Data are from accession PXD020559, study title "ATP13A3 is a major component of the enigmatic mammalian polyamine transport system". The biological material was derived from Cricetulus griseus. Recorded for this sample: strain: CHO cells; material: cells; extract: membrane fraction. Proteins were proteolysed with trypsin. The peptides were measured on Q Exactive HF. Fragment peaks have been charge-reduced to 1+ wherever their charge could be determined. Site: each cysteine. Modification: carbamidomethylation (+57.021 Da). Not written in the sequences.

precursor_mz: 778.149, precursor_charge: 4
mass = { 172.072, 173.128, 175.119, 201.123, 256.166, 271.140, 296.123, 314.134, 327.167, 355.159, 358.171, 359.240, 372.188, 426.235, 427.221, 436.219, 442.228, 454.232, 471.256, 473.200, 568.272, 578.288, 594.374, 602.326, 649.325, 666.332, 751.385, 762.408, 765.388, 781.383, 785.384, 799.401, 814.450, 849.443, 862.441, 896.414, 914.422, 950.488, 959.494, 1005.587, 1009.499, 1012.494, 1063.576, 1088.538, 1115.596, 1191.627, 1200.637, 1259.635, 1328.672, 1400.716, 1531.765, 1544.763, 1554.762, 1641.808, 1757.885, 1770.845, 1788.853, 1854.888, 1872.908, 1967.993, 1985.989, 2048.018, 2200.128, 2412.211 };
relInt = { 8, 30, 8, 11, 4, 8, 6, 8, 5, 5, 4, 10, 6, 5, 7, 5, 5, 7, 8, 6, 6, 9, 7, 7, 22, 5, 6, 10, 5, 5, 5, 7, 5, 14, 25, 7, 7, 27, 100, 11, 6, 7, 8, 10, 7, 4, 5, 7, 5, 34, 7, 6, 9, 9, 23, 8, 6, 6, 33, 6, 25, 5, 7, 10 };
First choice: SLGNVINPDTIIN[+0.9840]GGKDPSKEPPYGADALR
How sure: 80%
Close rivals: SLGNVIN[+0.9840]PDTIINGGKDPSKEPPYGADALR 10%
Positional isomers that this scan does not fully resolve.
Neutral mass: 3108.567 Da
Fragment annotation (best match):
int GN 172.072
a2 173.128
y1 175.119
b2 201.123
int GNV 271.140
int PDT-H2O 296.123
int PDT 314.134
b4-NH3 355.159
int N[+0.9840]GGK 358.171
y3 359.240
b4 372.188
int PDTI 427.221
int PSKE 442.228
b5-NH3 454.232
b5 471.256
y6 602.326
y7 765.388
y8 862.441
y9 959.494
y10 1088.538
y13 1400.716
y17 1757.885
y18-H2O 1854.888
y18 1872.908
y19-H2O 1967.993
y19 1985.989
y21 2200.128
y23 2412.211